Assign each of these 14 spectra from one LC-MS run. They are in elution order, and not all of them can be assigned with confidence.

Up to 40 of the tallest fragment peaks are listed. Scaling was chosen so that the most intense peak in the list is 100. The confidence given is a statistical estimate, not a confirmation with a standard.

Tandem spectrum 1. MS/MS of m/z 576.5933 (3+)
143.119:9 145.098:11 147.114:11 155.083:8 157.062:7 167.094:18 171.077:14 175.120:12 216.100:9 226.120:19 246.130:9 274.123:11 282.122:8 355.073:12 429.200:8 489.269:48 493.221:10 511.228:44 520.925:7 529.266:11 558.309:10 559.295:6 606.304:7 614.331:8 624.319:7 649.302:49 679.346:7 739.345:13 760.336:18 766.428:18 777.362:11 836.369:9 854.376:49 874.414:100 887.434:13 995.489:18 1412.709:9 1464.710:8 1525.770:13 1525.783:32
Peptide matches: {"(cam)-HSQTIDDPQC(cam)PSGTK": "low, 45%", "H(cam)SQTIDDPQC(cam)PSGTK": "very low, 25%", "other": "very low, 30%"}
Annotated peaks (best match): y1+ at 147.114; y5+ at 489.269; y6+ at 649.302; y7+ at 777.362; y8+ at 874.414; b2+ at 282.122; b4+ at 511.228; b5+ at 624.319; b6+ at 739.345; b7+ at 854.376; y7-NH3+ at 760.336; y8-NH3++ at 429.200; b4-H2O+ at 493.221; b5-H2O+ at 606.304; b7-H2O+ at 836.369; a1+ at 167.094; int. SQ at 216.100; int. PQ at 226.120

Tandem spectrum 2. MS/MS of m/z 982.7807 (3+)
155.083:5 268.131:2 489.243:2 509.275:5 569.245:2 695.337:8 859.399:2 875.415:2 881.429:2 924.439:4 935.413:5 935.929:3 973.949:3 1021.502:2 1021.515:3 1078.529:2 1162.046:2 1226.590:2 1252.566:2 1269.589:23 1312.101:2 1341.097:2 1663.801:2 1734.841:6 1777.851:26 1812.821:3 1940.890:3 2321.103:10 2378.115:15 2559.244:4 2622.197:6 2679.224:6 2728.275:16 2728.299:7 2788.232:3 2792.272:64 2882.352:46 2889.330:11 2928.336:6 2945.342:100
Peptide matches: {"GPP(ox)GP(ox)MGPP(ox)GLAGPP(ox)GESGREGAP(ox)GAEGSP(ox)GR": "very low, 35%", "other": "moderate, 65%"}
Annotated peaks: y5+ at 489.243; y9+ at 859.399; y19+ at 1812.821; y20++ at 935.413; y21+ at 1940.890; y25+ at 2321.103; y26+ at 2378.115; y28+ at 2622.197; y29+ at 2679.224; y30+ at 2792.272; y31+ at 2889.330; b2+ at 155.083; b3+ at 268.131; b6+ at 569.245; int. PP(ox)GLAG at 509.275

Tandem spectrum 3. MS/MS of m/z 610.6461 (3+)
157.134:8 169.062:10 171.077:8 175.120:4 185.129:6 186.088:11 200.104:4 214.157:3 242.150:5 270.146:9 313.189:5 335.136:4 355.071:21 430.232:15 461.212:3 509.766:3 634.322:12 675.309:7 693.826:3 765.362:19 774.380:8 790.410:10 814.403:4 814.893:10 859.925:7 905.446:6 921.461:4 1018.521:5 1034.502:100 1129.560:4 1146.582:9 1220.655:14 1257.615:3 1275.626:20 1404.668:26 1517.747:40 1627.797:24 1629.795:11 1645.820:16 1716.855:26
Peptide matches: {"IAQLEEQLDNETK(me)ER": "low, 60%", "IAQLEEQLDNETKE(me)R": "very low, 15%", "IAQLEEQLDNE(me)TKER": "very low, 15%", "other": "very low, 10%"}
Annotated peaks (best match): y1+ at 175.120; y6+ at 790.410; y7+ at 905.446; y8+ at 1018.521; y8++ at 509.766; y9+ at 1146.582; y10+ at 1275.626; y11+ at 1404.668; y12+ at 1517.747; y13+ at 1645.820; y14+ at 1716.855; b2+ at 185.129; b3+ at 313.189; y9-NH3+ at 1129.560; y10-H2O+ at 1257.615; y11-H2O++ at 693.826; y13-H2O+ at 1627.797; y13-H2O++ at 814.403; y13-NH3++ at 814.893; a2+ at 157.134; int. AQ at 200.104; int. QL-CO at 214.157; int. QL at 242.150

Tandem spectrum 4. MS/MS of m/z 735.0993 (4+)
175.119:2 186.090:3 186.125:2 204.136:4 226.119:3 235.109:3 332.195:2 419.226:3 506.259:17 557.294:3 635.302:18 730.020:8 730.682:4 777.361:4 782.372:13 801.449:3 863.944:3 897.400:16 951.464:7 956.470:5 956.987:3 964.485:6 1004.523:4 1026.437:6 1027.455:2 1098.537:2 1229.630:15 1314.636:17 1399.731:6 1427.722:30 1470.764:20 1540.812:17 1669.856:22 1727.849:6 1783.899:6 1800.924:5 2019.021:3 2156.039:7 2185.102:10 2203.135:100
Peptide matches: {"(cam)-LEKEIETYHNLLEGGQEDFESSGAGK": "moderate, 70%", "other": "very low, 30%"}
Annotated peaks: y2+ at 204.136; y4+ at 332.195; y5+ at 419.226; y6+ at 506.259; y7+ at 635.302; y8+ at 782.372; y9+ at 897.400; y10+ at 1026.437; b4+ at 557.294; b10+ at 1314.636; b11+ at 1427.722; b12+ at 1540.812; b13+ at 1669.856; b14++ at 863.944; b15+ at 1783.899; b16++ at 956.470; b18+ at 2156.039; y2-H2O+ at 186.125; a11+ at 1399.731; int. GQ at 186.090

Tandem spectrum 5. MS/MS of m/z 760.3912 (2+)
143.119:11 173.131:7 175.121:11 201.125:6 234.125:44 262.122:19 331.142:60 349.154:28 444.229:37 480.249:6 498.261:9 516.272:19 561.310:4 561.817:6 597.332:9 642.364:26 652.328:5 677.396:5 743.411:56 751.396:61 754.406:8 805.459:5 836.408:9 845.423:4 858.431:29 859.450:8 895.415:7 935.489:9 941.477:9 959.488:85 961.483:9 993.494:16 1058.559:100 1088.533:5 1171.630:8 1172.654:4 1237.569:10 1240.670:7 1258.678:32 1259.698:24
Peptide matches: {"(cam)-GFSIVTDTPELQR": "moderate, 65%", "other": "very low, 35%"}
Annotated peaks: y1+ at 175.121; y5+ at 642.364; y6+ at 743.411; y7+ at 858.431; y8+ at 959.488; y8++ at 480.249; y9+ at 1058.559; y11+ at 1258.678; b2+ at 262.122; b3+ at 349.154; b5+ at 561.310; y8-H2O+ at 941.477; y11-H2O+ at 1240.670; b3-H2O+ at 331.142; b4-H2O+ at 444.229; a2+ at 234.125; p-H2O++ at 751.396; int. SI-CO at 173.131; int. SI at 201.125

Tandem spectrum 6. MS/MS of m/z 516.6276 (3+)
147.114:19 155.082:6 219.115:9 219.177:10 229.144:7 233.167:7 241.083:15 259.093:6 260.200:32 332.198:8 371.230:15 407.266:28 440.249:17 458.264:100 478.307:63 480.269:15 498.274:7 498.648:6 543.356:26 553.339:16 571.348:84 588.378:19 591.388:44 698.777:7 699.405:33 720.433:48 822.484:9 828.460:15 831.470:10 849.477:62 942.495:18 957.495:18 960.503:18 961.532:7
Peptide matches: {"K(me)VESLQEEIAFLK": "moderate, 70%", "KVE(me)SLQEEIAFLK": "very low, 15%"}
Annotated peaks (best match): y1+ at 147.114; y2+ at 260.200; y3+ at 407.266; y4+ at 478.307; y5+ at 591.388; y6+ at 720.433; y7+ at 849.477; b3+ at 371.230; b4+ at 458.264; b5+ at 571.348; b6+ at 699.405; b7+ at 828.460; b8+ at 957.495; y7-H2O+ at 831.470; y8-NH3+ at 960.503; y8-H2O++ at 480.269; b4-H2O+ at 440.249; b5-H2O+ at 553.339; a5+ at 543.356; int. AF at 219.115; int. EE-H2O at 241.083; int. EE at 259.093; int. IAF at 332.198

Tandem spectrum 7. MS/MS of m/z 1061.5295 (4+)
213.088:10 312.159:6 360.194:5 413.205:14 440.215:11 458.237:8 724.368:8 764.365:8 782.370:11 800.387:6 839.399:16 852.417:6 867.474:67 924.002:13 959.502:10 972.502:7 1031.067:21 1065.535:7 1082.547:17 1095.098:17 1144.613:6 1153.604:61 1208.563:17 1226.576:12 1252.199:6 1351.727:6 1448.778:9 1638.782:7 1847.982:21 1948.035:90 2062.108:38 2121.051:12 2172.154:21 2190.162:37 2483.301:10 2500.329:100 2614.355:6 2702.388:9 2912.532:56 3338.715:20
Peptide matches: unidentified

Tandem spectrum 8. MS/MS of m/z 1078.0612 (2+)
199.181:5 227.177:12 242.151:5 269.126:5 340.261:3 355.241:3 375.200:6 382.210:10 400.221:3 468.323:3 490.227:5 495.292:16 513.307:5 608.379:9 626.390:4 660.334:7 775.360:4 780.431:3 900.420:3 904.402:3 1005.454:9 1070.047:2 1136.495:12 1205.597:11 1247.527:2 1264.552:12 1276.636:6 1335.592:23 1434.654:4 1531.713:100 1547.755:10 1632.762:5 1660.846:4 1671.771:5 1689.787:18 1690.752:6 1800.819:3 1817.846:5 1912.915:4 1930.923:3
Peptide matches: {"(cam)-PGGLLLGDVAPNFEANTTVGR": "low, 40%", "other": "low, 60%"}
Annotated peaks: y11+ at 1205.597; y12+ at 1276.636; y15+ at 1547.755; y16+ at 1660.846; b3+ at 269.126; b4+ at 382.210; b5+ at 495.292; b6+ at 608.379; b8+ at 780.431; int. LLL at 340.261

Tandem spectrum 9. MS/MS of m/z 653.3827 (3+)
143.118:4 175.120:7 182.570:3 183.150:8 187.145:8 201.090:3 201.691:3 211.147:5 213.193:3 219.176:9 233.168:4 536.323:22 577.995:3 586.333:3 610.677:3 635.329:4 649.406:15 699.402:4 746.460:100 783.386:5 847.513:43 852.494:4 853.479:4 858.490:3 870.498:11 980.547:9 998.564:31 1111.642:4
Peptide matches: {"EAVLK(me)LSDAGITPLFLTR": "very low, 30%", "other": "moderate, 70%"}
Annotated peaks: y1+ at 175.120; y4+ at 536.323; y5+ at 649.406; y6+ at 746.460; y7+ at 847.513; b2+ at 201.090; b8+ at 870.498; b10+ at 998.564; b11+ at 1111.642; b8-H2O+ at 852.494; b8-NH3+ at 853.479; b10-H2O+ at 980.547; int. PL-CO at 183.150; int. PL at 211.147

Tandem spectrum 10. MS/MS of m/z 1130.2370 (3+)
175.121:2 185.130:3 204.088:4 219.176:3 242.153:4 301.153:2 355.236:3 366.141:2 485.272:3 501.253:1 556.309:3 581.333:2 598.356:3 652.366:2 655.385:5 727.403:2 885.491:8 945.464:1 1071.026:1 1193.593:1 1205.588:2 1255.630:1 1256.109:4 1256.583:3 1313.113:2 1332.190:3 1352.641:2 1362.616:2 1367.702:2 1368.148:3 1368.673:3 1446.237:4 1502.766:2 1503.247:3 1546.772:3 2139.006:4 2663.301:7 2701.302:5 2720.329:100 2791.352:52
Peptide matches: {"LALSNVAPLTGNVYSGFGFH(cam)SAQDSALLYYR": "very low, 20%", "(cam)-LALSNVAPLTGNVYSGFGFHSAQDSALLYYR": "very low, 10%", "other": "moderate, 70%"}
Annotated peaks (best match): y1+ at 175.121; y3+ at 501.253; y5+ at 727.403; y7+ at 885.491; y18+ at 2139.006; y24+ at 2720.329; y25+ at 2791.352; y27++ at 1502.766; b2+ at 185.130; b6+ at 598.356; b6-NH3+ at 581.333; b7-NH3+ at 652.366; int. SNV at 301.153

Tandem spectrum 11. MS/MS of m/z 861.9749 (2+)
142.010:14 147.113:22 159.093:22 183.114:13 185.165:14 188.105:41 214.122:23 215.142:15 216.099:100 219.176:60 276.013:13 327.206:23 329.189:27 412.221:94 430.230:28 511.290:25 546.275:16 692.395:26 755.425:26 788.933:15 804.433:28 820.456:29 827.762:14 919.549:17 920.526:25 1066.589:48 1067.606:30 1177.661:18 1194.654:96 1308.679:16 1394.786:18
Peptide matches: {"(cam)-SALTVQFVQGIFVEK": "moderate, 70%", "other": "very low, 30%"}
Annotated peaks: y1+ at 147.113; y6+ at 692.395; y7+ at 820.456; y9+ at 1066.589; y10+ at 1194.654; y12+ at 1394.786; b2+ at 216.099; b4+ at 430.230; b7+ at 804.433; b4-H2O+ at 412.221; b5-H2O+ at 511.290; a2+ at 188.105

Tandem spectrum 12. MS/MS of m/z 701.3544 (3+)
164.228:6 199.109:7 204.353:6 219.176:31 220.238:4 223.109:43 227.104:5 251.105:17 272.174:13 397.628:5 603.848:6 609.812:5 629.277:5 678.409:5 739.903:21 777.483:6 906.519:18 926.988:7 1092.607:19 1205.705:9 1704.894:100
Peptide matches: {"SYFPESWLWEVH(cam)LVPR": "moderate, 70%", "other": "very low, 30%"}
Annotated peaks: y2+ at 272.174; y5+ at 678.409; y6+ at 777.483; y7+ at 906.519; y8+ at 1092.607; y9+ at 1205.705; y11++ at 739.903; y13+ at 1704.894; b2+ at 251.105; a2+ at 223.109; int. PE-CO at 199.109; int. PE at 227.104

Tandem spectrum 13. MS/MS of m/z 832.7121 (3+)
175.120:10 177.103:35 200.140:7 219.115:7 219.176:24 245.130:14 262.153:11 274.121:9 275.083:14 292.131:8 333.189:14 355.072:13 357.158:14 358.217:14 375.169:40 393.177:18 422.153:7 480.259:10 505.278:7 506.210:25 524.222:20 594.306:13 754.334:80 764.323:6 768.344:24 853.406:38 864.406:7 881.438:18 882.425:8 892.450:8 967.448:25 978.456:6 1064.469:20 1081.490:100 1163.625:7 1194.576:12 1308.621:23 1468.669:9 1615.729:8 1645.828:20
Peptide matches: {"(cam)-FSTMPFLFC(cam)NINNVC(cam)NFASR": "moderate, 75%", "other": "very low, 25%"}
Annotated peaks: y1+ at 175.120; y2+ at 262.153; y3+ at 333.189; y4+ at 480.259; y5+ at 594.306; y6+ at 754.334; y7+ at 853.406; y8+ at 967.448; y9+ at 1081.490; y10+ at 1194.576; y11+ at 1308.621; y12+ at 1468.669; y13+ at 1615.729; b2+ at 292.131; b3+ at 393.177; b4+ at 524.222; b6+ at 768.344; b7+ at 881.438; y2-NH3+ at 245.130; y9-NH3+ at 1064.469; y16-NH3++ at 978.456; b2-H2O+ at 274.121; b3-H2O+ at 375.169; b4-H2O+ at 506.210; a1+ at 177.103; int. FA at 219.115; int. C(cam)N at 275.083; int. PFL at 358.217; int. FC(cam)N at 422.153

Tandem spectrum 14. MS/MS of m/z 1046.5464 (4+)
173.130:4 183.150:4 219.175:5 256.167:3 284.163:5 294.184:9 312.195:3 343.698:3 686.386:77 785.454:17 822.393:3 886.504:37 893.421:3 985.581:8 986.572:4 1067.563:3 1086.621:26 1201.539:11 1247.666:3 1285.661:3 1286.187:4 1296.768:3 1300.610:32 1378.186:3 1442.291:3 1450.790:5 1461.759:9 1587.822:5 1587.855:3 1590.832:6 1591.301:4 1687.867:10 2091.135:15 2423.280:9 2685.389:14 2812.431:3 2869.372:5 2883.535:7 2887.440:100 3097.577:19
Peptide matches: {"VTTVASHTSDSDVPSGVTEVVVK(me)LFDSDPITVTVPVEVSR": "very low, 30%", "VTTVASHTSDSDVPSGVTE(me)VVVKLFDSDPITVTVPVEVSR": "very low, 5%", "other": "moderate, 65%"}
Annotated peaks (best match): y6+ at 686.386; y6++ at 343.698; y7+ at 785.454; y8+ at 886.504; y9+ at 985.581; y10+ at 1086.621; y12+ at 1296.768; y27++ at 1442.291; b12+ at 1201.539; b13+ at 1300.610; b24+ at 2423.280; b26+ at 2685.389; b28+ at 2887.440; b30+ at 3097.577; b3-H2O+ at 284.163; b27-NH3++ at 1378.186; b31-NH3++ at 1591.301; a2+ at 173.130; int. PIT-H2O at 294.184; int. PIT at 312.195

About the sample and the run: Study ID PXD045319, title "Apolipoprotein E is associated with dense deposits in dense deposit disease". This sample is of Homo sapiens origin. FFPE kidney sections; glomeruli laser-microdissected, heat-extracted in Tris/zwittergent, reduced (TCEP), alkylated, trypsin/LysC digested; nanoLC C18 80-min gradient, DDA on Orbitrap Exploris 480 or Q Exactive HF. The sample: material: laser-microdissected glomeruli (FFPE kidney biopsy); clinical group: dense deposit disease. For digestion, trypsin was used.